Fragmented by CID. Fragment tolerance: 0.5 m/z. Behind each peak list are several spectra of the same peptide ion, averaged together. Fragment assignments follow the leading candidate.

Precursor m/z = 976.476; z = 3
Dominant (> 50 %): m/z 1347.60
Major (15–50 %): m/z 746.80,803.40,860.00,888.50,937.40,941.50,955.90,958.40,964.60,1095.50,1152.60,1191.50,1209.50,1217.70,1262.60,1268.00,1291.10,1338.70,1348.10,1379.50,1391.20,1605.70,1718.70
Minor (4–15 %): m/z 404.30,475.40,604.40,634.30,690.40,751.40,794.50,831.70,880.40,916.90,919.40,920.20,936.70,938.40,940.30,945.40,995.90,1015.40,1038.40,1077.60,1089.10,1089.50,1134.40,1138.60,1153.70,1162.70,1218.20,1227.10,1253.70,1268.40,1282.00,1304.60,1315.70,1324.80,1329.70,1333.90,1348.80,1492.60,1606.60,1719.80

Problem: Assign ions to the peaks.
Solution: [(404.30, "y4"), (604.40, "y6"), (634.30, "b6"), (690.40, "b13^2"), (746.80, "b14^2"), (751.40, "y7"), (794.50, "b15-18^2"), (803.40, "b15^2"), (831.70, "y17^2"), (860.00, "b16^2"), (880.40, "y8"), (888.50, "b17^2"), (916.90, "b18^2"), (919.40, "y9-18"), (937.40, "y9"), (938.40, "y9 13C"), (945.40, "b19^2"), (1015.40, "b21-18^2"), (1038.40, "y10"), (1077.60, "y11-18"), (1089.10, "b22^2"), (1095.50, "y11"), (1134.40, "y12-18"), (1138.60, "y23-18^2"), (1152.60, "y12"), (1153.70, "y12 13C"), (1162.70, "b23^2"), (1191.50, "y13-18"), (1209.50, "y13"), (1217.70, "y25-18^2"), (1218.20, "b24-18^2 or y25-17^2"), (1227.10, "b24^2 or y25^2"), (1253.70, "b25-18^2"), (1262.60, "b25^2"), (1282.00, "b26-18^2"), (1291.10, "b26^2"), (1304.60, "y14-18"), (1324.80, "y27-18^2"), (1333.90, "y27^2"), (1338.70, "b27-18^2"), (1347.60, "b27^2"), (1379.50, "b13"), (1391.20, "b28^2"), (1492.60, "b14"), (1605.70, "b15"), (1606.60, "b15 13C"), (1718.70, "b16"), (1719.80, "b16 13C")]

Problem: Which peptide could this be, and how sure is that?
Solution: NM[+15.9949]ITGTSQADC[+57.0215]AILIIGGGTGEFEAGISK [high, 99%]

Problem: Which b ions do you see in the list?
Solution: b6, b13, b14, b15, b16, b17, b18, b19, b22, b23, b25, b26, b27 and b28.

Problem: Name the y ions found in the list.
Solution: y4, y6, y7, y8, y9, y10, y11, y12, y13, y17 and y27.